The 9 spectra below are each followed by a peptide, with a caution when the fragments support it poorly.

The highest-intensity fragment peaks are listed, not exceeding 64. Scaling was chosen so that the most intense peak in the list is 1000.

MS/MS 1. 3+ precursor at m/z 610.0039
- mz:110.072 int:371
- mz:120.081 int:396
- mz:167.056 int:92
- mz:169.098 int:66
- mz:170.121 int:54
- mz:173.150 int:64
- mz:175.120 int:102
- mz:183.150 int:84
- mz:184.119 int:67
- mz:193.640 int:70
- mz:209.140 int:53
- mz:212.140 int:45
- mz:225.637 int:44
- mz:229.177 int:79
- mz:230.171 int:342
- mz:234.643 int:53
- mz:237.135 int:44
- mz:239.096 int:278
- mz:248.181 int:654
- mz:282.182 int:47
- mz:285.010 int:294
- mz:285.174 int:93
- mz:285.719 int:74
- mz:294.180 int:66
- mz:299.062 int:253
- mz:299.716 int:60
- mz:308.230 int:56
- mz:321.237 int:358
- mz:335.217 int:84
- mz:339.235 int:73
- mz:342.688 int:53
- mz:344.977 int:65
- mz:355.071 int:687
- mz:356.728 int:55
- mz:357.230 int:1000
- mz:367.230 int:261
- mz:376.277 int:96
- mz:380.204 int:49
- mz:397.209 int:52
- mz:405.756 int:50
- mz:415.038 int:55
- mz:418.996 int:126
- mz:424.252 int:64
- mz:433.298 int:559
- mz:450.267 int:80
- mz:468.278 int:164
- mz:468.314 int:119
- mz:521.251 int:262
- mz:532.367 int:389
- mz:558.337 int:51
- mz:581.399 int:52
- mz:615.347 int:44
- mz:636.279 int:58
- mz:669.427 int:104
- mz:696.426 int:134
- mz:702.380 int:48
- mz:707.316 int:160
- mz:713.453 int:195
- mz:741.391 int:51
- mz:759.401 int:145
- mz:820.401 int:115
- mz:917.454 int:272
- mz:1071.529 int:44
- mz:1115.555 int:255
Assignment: (tmt)-HTFPSES(ph)K(tmt)K(tmt)
Estimated probability: 55%
Other candidates: (tmt)-HTFPS(ph)ESK(tmt)K(tmt) (prob. 40%)
Same sequence; the site is what is uncertain.
Fragment ions, assuming the first: 120.081 [immonium F], 110.072 [immonium H], 230.171 [whole tag], 367.230 [b1], 468.278 [b2], 376.277 [y1], 450.267 [b2-H2O], 339.235 [a1], 184.119 [b1(2+)], 234.643 [b2(2+)], 615.347 [b3], 225.637 [b2-H2O(2+)]

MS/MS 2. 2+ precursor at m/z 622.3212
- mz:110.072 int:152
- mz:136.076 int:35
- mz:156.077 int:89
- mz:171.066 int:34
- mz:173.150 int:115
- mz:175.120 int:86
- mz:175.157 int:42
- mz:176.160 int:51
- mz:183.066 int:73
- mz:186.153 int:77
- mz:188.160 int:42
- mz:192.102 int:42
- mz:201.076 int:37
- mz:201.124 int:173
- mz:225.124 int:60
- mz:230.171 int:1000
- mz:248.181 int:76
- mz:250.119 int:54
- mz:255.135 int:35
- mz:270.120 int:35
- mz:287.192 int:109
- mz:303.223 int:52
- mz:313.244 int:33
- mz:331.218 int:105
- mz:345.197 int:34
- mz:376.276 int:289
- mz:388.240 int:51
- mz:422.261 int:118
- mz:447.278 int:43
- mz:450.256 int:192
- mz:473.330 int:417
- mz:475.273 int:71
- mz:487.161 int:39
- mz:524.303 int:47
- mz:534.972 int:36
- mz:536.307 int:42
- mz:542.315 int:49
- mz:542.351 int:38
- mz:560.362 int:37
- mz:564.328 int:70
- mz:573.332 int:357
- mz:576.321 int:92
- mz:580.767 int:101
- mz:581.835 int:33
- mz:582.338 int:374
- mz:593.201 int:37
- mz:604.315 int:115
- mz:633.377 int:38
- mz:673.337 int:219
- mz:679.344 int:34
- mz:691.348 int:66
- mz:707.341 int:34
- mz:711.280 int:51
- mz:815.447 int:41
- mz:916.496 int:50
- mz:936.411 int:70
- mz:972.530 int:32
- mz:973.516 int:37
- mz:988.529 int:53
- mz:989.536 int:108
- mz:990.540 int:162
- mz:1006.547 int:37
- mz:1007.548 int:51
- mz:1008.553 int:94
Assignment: (tmt)-TGSES(ph)PK(tmt)
Estimated probability: 99%
Other candidates: none close
Theoretical neutral mass: 1242.6263 Da
Source protein: Axin-1 (Axin1, O35625)
Residues: 213-219
Fragment ions: 230.171 [whole tag], 473.330 [y2], 573.332 [precursor-H3PO4(2+)], 376.276 [y1], 673.337 [b5-H3PO4], 604.315 [b4], 331.218 [b1], 576.321 [a4], 475.273 [b3], 303.223 [a1], 388.240 [b2], 447.278 [a3], 815.447 [y6-H3PO4], 542.351 [y3-H3PO4]

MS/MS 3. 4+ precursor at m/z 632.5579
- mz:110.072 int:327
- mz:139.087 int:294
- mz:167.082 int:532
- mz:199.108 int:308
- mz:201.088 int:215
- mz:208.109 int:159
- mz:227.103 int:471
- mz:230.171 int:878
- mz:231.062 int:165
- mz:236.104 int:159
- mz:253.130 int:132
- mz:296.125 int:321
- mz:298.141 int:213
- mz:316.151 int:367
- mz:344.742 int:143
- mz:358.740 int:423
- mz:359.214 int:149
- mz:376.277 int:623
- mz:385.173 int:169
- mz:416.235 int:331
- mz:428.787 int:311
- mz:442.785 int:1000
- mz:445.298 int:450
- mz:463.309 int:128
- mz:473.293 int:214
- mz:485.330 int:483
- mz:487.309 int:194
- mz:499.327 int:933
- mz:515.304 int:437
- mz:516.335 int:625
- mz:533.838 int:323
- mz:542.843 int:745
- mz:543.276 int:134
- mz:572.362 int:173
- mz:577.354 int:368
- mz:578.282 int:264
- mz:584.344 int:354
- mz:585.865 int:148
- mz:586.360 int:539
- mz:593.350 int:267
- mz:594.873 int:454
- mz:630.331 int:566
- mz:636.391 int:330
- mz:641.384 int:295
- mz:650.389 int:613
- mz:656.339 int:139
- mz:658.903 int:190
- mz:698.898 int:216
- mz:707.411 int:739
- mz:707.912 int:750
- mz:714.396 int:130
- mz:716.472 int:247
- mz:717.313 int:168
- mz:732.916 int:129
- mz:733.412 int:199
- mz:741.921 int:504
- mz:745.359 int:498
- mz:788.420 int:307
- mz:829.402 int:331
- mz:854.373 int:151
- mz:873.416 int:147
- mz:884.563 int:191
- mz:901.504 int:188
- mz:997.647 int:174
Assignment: not identified

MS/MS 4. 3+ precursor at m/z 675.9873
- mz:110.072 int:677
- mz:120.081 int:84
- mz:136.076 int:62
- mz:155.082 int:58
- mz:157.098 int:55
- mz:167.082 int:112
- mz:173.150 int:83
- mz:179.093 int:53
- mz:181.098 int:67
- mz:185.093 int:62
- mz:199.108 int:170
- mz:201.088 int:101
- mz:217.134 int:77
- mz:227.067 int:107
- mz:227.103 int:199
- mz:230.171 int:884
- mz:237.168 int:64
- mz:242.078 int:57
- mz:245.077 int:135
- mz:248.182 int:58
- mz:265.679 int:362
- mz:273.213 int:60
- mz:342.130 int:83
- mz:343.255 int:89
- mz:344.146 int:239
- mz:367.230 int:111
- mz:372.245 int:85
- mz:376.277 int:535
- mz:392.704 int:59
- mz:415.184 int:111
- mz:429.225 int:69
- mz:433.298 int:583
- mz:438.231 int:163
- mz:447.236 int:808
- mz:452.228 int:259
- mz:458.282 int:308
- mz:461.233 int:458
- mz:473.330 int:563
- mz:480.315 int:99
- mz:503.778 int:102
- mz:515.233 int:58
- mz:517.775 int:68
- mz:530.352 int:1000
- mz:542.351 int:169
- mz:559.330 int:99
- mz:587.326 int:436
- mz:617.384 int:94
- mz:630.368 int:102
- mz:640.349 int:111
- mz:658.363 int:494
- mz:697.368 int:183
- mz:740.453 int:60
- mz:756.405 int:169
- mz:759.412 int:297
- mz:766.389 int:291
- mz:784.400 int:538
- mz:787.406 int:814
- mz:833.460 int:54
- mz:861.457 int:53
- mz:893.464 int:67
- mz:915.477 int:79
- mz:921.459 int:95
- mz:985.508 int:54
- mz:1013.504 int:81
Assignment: (tmt)-LDEAEPEDS(ph)GGSPGK(tmt)
Estimated probability: 55%
Other candidates: (tmt)-LDEAEPEDSGGS(ph)PGK(tmt) (prob. 40%)
Same sequence; the site is what is uncertain.
Source protein: Cholesin (Chlsn, Q9CXL3)
Residues: 169-183
Fragment ions, assuming the first: 530.352 [y3], 230.171 [whole tag], 787.406 [b5], 433.298 [y2], 376.277 [y1], 658.363 [b4], 587.326 [b3], 265.679 [y3(2+)], 458.282 [b2], 759.412 [a5], 640.349 [b4-H2O], 630.368 [a4], 559.330 [a3], 617.384 [y4], 343.255 [b1], 342.130 [int PED], 1013.504 [b7], 915.477 [y8-H3PO4], 985.508 [a7]

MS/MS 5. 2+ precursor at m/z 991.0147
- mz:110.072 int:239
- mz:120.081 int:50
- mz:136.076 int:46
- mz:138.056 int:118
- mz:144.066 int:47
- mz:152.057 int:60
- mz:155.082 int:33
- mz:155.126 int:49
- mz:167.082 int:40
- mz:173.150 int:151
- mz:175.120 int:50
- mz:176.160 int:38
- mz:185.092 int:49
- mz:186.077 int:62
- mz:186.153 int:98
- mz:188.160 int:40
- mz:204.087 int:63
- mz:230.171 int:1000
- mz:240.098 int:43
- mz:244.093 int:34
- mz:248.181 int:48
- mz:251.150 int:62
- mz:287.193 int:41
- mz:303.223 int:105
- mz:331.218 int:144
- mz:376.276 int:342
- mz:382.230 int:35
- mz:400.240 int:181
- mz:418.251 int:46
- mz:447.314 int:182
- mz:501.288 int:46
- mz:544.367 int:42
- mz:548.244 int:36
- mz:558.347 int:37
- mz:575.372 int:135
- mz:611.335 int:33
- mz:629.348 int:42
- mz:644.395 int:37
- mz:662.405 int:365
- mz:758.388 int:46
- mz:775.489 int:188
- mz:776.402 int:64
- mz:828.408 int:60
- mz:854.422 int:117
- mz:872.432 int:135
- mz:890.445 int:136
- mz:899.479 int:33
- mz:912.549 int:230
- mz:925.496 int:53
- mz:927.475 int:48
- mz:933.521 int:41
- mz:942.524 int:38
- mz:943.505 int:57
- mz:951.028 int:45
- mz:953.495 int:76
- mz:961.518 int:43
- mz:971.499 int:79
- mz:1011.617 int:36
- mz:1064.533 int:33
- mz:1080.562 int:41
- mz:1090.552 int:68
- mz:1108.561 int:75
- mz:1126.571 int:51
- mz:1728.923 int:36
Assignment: (tmt)-TST(ph)QENVHLSQAK(tmt)
Estimated probability: 85%
Other candidates: (tmt)-TS(ph)TQENVHLSQAK(tmt) (prob. 10%)
Same sequence; the site is what is uncertain.
Theoretical neutral mass: 1980.0083 Da
Source protein: Membrane-bound glycerophospholipid O-acyltransferase 2 (Mboat2, Q8R3I2)
Residues: 471-483
Fragment ions, assuming the first: 230.171 [whole tag], 662.405 [y4], 376.276 [y1], 110.072 [immonium H], 912.549 [y6], 775.489 [y5], 447.314 [y2], 400.240 [b2-H2O], 331.218 [b1], 575.372 [y3], 872.432 [b6-H3PO4], 303.223 [a1], 971.499 [b7-H3PO4], 1108.561 [b8-H3PO4], 251.150 [int HL], 758.388 [b5-H3PO4], 501.288 [b3-H3PO4], 418.251 [b2], 629.348 [b4-H3PO4], 558.347 [y3-NH3], 644.395 [y4-H2O], 1011.617 [y7], 244.093 [int EN]

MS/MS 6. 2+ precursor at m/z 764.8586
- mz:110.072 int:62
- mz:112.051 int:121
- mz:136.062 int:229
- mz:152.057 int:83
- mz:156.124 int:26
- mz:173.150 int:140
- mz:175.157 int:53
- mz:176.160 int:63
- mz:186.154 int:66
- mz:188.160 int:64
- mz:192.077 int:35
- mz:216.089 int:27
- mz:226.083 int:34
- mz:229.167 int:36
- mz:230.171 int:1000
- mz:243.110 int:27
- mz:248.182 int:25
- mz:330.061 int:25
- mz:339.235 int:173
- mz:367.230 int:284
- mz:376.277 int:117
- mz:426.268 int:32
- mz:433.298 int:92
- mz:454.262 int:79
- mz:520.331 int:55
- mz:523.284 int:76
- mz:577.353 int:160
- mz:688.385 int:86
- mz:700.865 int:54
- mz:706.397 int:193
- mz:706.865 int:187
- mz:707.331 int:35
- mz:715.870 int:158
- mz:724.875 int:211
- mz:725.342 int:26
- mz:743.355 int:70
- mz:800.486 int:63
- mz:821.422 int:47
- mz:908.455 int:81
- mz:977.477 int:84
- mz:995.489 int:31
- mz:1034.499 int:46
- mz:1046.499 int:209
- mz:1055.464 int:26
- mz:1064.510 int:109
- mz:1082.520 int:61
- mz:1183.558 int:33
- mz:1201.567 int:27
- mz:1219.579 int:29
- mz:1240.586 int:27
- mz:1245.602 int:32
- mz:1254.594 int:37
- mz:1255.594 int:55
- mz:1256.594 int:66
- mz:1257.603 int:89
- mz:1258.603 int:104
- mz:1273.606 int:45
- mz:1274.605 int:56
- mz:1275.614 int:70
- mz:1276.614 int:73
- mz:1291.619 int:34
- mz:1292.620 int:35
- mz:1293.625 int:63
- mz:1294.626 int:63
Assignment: (tmt)-HSS(ph)SDEGSGK(tmt)
Estimated probability: 85%
Other candidates: (tmt)-HSSS(ph)DEGSGK(tmt) (prob. 10%); (tmt)-HS(ph)SSDEGSGK(tmt) (prob. 5%)
Same sequence; the site is what is uncertain.
Theoretical neutral mass: 1527.6972 Da
Source protein: Cyclin-T2 (Ccnt2, Q7TQK0)
Residues: 535-544
Fragment ions, assuming the first: 230.171 [whole tag], 367.230 [b1], 706.397 [y5], 339.235 [a1], 577.353 [y4], 715.870 [precursor-H3PO4(2+)], 376.277 [y1], 1064.510 [y9-H3PO4], 433.298 [y2], 688.385 [y5-H2O], 977.477 [y8-H3PO4], 908.455 [y7], 454.262 [b2], 523.284 [b3-H3PO4], 110.072 [immonium H], 520.331 [y3], 821.422 [y6], 426.268 [a2], 1055.464 [b9-H3PO4], 725.342 [b5-H3PO4]

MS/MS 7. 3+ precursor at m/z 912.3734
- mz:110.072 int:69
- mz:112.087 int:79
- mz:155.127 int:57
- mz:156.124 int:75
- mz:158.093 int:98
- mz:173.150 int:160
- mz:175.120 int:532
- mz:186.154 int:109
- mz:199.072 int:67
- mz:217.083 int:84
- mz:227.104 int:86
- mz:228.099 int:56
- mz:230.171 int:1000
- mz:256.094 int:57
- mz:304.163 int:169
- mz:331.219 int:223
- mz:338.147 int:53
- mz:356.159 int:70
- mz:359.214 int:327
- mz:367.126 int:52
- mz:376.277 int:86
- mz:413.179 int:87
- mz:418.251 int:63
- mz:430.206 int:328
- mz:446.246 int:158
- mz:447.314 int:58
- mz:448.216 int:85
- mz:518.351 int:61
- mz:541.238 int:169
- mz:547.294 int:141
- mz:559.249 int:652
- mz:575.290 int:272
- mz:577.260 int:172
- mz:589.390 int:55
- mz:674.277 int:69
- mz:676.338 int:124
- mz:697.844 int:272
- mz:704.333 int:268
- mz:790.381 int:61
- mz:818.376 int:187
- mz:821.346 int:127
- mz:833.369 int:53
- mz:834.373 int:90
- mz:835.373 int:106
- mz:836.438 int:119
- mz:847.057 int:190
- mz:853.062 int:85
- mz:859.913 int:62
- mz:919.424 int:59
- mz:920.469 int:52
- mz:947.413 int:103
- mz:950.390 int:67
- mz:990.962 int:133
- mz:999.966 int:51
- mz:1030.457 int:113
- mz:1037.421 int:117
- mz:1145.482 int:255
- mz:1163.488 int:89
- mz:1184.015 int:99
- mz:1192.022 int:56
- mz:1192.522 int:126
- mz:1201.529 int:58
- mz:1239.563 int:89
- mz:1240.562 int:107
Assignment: (tmt)-ESEENET(ph)DK(tmt)SEFDEGS(ph)ER
Estimated probability: 95%
Other candidates: none close
Theoretical neutral mass: 2734.0938 Da
Source protein: 17S U2 SnRNP complex component HTATSF1 (Htatsf1, Q8BGC0)
Residues: 589-606
Fragment ions: 230.171 [whole tag], 559.249 [y5-H3PO4], 175.120 [y1], 430.206 [y4-H3PO4], 359.214 [b1], 575.290 [b3], 697.844 [y10-H3PO4(2+)], 704.333 [b4], 1145.482 [b8-H3PO4], 331.219 [a1], 818.376 [b5], 304.163 [y2], 446.246 [b2], 547.294 [a3], 990.962 [b13-H3PO4(2+)], 821.346 [y7-H3PO4], 676.338 [a4], 1037.421 [y9-H3PO4], 1030.457 [b7-H3PO4], 835.373 [b10-H2O(2+)], 947.413 [b6], 158.093 [y1-NH3], 217.083 [int SE], 112.087 [immonium R-NH3], 674.277 [y6-H3PO4], 199.072 [int SE-H2O], 950.390 [y8-H3PO4], 418.251 [a2], 859.913 [b11-H3PO4(2+)], 790.381 [a5], 919.424 [a6]

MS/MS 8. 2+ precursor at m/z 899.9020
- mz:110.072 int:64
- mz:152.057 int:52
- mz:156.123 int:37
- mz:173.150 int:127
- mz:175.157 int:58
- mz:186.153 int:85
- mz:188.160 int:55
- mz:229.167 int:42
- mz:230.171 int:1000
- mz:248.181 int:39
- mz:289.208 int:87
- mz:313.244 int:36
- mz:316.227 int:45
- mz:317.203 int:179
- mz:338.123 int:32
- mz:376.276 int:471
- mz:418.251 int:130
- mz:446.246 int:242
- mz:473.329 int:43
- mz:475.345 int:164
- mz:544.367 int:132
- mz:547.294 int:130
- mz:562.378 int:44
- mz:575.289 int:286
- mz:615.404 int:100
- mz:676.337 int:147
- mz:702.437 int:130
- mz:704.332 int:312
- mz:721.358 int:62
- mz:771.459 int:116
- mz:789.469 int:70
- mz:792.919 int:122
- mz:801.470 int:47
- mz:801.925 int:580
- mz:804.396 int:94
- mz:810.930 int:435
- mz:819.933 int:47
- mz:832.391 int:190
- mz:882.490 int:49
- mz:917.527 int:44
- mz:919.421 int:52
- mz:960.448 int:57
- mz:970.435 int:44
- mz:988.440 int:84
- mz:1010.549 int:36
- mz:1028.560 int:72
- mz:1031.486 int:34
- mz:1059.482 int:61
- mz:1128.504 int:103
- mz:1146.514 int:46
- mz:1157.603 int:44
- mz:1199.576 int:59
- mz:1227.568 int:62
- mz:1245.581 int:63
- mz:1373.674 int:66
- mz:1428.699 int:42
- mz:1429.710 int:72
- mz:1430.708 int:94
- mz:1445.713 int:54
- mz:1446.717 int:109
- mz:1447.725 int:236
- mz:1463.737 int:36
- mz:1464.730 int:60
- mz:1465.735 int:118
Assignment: (tmt)-SEEEQS(ph)SAS(ph)VK(tmt)
Estimated probability: 55%
Other candidates: (tmt)-SEEEQSS(ph)AS(ph)VK(tmt) (prob. 40%)
Same sequence; the site is what is uncertain.
Source protein: Heterogeneous nuclear ribonucleoproteins C1/C2 (Hnrnpc, Q9Z204)
Residues: 241-251
Fragment ions, assuming the first: 230.171 [whole tag], 376.276 [y1], 704.332 [b4], 575.289 [b3], 446.246 [b2], 832.391 [b5], 317.203 [b1], 475.345 [y2], 676.337 [a4], 544.367 [y3-H3PO4], 547.294 [a3], 702.437 [y5-H3PO4], 418.251 [a2], 615.404 [y4-H3PO4], 804.396 [a5], 289.208 [a1], 988.440 [b7-H3PO4], 1059.482 [b8-H3PO4]

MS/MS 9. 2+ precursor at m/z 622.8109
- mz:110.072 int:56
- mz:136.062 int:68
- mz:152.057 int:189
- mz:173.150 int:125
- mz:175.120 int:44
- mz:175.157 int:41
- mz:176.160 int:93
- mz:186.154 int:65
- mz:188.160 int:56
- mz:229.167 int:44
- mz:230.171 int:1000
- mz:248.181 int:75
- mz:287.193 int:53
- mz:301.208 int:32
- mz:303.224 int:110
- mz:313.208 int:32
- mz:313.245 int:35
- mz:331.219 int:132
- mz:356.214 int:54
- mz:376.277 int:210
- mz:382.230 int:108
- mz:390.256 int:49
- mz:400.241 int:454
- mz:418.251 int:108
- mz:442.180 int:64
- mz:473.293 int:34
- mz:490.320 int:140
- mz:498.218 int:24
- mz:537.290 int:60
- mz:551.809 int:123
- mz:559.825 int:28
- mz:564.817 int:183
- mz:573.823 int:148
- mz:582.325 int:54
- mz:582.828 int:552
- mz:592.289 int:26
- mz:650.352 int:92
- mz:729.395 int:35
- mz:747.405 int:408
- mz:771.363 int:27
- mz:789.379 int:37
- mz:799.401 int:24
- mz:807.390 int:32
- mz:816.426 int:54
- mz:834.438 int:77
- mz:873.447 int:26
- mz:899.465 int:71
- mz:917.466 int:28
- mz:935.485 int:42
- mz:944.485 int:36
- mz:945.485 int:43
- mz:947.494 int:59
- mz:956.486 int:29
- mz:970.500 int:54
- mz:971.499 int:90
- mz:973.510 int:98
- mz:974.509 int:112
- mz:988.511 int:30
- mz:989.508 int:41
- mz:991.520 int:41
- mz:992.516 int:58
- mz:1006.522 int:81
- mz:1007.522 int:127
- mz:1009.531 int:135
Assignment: (tmt)-TSFLS(ph)PQR
Estimated probability: 90%
Other candidates: none close
Theoretical neutral mass: 1243.6165 Da
Source protein: GRB2-associated-binding protein 3 (Gab3, Q8BSM5)
Residues: 476-483
Fragment ions: 230.171 [whole tag], 400.241 [y3], 747.405 [b5-H3PO4], 573.823 [precursor-H3PO4(2+)], 331.219 [b1], 303.224 [a1], 418.251 [b2], 816.426 [y7-H3PO4], 582.325 [y5-H3PO4], 390.256 [a2], 175.120 [y1], 729.395 [y6-H3PO4]

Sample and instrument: Sample organism: Mus musculus.